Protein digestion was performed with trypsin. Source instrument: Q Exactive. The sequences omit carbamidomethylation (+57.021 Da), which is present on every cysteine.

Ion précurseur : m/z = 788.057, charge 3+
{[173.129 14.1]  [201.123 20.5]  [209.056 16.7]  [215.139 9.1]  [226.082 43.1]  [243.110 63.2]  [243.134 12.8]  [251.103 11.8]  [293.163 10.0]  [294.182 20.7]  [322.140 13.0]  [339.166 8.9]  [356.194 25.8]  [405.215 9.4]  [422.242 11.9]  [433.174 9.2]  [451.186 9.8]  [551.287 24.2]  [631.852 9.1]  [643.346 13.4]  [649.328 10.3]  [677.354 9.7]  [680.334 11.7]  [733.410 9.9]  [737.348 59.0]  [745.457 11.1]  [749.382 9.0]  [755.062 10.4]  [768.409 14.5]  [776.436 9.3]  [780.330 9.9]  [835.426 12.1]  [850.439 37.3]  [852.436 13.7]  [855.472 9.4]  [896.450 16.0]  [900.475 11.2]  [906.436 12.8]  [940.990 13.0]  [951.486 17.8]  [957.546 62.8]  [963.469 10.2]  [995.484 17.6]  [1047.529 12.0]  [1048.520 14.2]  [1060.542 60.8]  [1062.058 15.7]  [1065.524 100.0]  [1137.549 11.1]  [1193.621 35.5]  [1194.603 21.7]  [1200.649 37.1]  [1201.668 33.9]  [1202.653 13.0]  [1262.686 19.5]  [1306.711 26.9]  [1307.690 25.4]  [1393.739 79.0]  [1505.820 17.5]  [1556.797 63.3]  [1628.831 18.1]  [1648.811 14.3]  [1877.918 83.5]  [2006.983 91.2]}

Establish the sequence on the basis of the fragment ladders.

Precursor m/z 788.057 at 3+ works out to 2361.149 Da neutral mass.

Beginning at water plus a proton (19.018), read the y ions from the C-terminus:
y2 294.182: +275.164 = a gap that may be F + K (this step gives no order)
y3 422.242: +128.060 = Q
y4 551.287: +129.045 = E
y5 680.334: +129.047 = E
y6 737.348: +57.014 = G
y7 850.439: +113.091 = L/I
y8 951.486: +101.047 = T
y9 1065.524: +114.038 = N
y10 1193.621: +128.097 = K
y11 1306.711: +113.090 = L/I
y12 1393.739: +87.028 = S
y13 1556.797: +163.058 = Y
y 1877.918: +321.121 = residues not identified by this step
From the final y ion to the whole peptide (MH+): 484.24 = residues not identified by this step

b ladder as read from the N-terminus, with a proton (1.007) as the base:
b2 243.110: +242.103 = a gap that may be N + Q (this step gives no order)
b3 356.194: +113.084 = L/I

The complement of y 1877.918 lies 129.05 from b 356.194: E

Together the steps give [gap 242.103]LE[gap 321.121]YSLKNTLGEEQ[gap 275.164], with each open stretch written as its mass. L = Leu or Ile.

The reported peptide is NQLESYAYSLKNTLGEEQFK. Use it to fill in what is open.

NQ weighs 242.102, for the gap of 242.103.
SYA weighs 321.132, for the gap of 321.121.
FK weighs 275.163, for the gap of 275.164.
Whole peptide: calculated 2361.149 Da, measured 2361.149.

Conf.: 99%
Explained peaks:
173.13,internal SL-CO
201.12,internal SL
215.14,internal TL
226.08,b2-NH3
243.11,b2
243.13,internal LE
251.10,internal SY
294.18,y2
322.14,internal SYA
339.17,b3-NH3
356.19,b3
405.22,y3-NH3
422.24,y3
451.19,internal ESYA
551.29,y4
649.33,b11++
680.33,y5
737.35,y6
850.44,y7
906.44,b16++
951.49,y8
995.48,y17-NH3++
1047.53,y9-H2O
1048.52,y9-NH3
1060.54,y18++
1065.52,y9
1193.62,y10
1306.71,y11
1393.74,y12
1556.80,y13
1877.92,y16
2006.98,y17